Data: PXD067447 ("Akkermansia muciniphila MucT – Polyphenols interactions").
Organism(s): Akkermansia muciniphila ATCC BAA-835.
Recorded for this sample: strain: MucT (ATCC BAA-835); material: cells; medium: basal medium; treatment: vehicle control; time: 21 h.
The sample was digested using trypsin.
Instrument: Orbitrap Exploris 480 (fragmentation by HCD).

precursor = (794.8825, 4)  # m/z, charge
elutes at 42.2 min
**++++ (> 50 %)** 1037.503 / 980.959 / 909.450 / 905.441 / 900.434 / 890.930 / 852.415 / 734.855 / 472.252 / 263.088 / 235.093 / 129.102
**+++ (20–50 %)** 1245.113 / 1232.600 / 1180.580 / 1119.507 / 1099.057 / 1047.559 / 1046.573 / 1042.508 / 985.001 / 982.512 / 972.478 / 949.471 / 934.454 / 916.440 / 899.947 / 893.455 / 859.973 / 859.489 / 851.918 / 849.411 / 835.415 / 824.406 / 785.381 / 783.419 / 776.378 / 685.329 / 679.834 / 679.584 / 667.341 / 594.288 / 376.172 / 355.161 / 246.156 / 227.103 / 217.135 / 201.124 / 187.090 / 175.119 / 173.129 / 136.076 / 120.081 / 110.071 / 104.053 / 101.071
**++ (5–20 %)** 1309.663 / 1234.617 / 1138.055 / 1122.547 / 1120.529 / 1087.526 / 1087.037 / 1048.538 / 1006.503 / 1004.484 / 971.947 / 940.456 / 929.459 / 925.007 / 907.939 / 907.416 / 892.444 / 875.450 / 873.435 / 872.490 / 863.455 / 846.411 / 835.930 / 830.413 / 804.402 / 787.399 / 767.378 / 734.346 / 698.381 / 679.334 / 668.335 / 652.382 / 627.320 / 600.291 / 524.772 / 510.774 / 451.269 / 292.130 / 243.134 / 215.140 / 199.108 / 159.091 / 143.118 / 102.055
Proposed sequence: MMISPEQYIDGLEWRYACKKFDPEAR
Est. probability: 99%
Theoretical neutral mass: 3175.4929 Da
Precursor error: +2.5 ppm
Intensity explained: 33%
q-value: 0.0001
Protein: Nitroreductase (Amuc_2137, B2UPR8)
Residues: 1-26
Measured neutral mass: 3175.501 Da
Stretches of unproven order: P5-Q7, G11-L12, W14-K20, F21-D22, P23-E24
Identified fragments:
* 101.071 = imm(Q)
* 102.055 = imm(E)
* 104.053 = imm(M)
* 120.081 = imm(F)
* 136.076 = imm(Y)
* 159.091 = imm(W)
* 175.119 = y1
* 235.093 = a2
* 246.156 = y2
* 263.088 = b2
* 355.161 = internal PEQ
* 376.172 = b3
* 472.252 = y4
* 600.291 = y14^3
* 734.346 = y6
* 787.399 = y19^3
* 835.415 = y13^2
* 890.930 = y14-H2O^2
* 899.947 = y14^2
* 905.441 = y22^3
* 916.440 = b15-H2O^2
* 934.454 = y23^3
* 985.001 = y16^2
* 1042.508 = y17^2
* 1099.057 = y18^2
* 1180.580 = y19^2
Likely co-fragmented peptide: MIERGQHPVFGTDTQTVLEEIGYHLDEAHTDLYR [z=5] - y3 451.269, y5 667.341, y6 804.402, b7 852.415, b8 949.471, y8 1004.484, b9 1048.538, y9 1119.507, y10 1232.600